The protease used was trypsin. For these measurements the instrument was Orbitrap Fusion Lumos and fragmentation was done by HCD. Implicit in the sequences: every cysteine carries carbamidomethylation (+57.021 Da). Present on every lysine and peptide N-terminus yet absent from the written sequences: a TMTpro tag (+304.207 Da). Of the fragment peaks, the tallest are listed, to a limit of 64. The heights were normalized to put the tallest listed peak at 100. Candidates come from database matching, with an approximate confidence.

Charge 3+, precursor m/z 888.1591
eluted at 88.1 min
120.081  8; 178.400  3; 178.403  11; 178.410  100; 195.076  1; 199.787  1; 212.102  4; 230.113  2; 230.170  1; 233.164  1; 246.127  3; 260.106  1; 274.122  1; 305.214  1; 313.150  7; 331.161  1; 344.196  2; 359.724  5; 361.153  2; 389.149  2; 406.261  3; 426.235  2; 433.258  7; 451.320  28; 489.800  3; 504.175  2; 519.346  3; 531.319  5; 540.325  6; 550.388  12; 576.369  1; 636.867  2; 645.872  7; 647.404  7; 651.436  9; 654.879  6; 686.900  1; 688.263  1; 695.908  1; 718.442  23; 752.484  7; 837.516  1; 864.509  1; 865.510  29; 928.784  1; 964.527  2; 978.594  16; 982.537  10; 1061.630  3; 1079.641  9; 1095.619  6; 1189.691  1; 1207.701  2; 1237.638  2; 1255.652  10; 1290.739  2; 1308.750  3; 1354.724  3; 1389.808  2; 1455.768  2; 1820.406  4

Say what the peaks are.
y1 (451.32), y2 (550.39), y3 (651.44), y4 (752.48), y6 (982.54), y7 (1095.62), y8 (1255.65), y9 (1354.72), y10 (1455.77), b1 (406.26), b2 (519.35), b3 (576.37), b4 (647.40), b5 (718.44), b6 (865.51), b7 (978.59), b8 (1079.64), b9 (1207.70), b10 (1308.75), y6-18 (964.53), y8-18 (1237.64), b8-18 (1061.63), b9-18 (1189.69), b10-18 (1290.74), b11-18 (1389.81), a6 (837.52), int. TQ-18 (212.10), int. TQ (230.11), int. CL-28 (246.13), int. VC (260.11), int. CL (274.12), int. TQT-18 (313.15), int. TQT (331.16), int. TVC (361.15), int. CLD (389.15), int. CLDD (504.18), imm(F) (120.08), cleaved tag (305.21)

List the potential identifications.
TIGAAFLTQTVCLDDTTVK, 0.99

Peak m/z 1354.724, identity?
The identity of the m/z 1354.724 peak is y9: the last 9 residues (VCLDDTTVK), charge 1+.

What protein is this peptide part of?
Ras-related protein Rab-5A (RAB5A, P20339), residues 52 to 70 (shared; other genes: 1).

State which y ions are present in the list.
y1, y2, y3, y4, y6, y7, y8, y9 and y10.

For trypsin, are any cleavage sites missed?
The peptide contains none.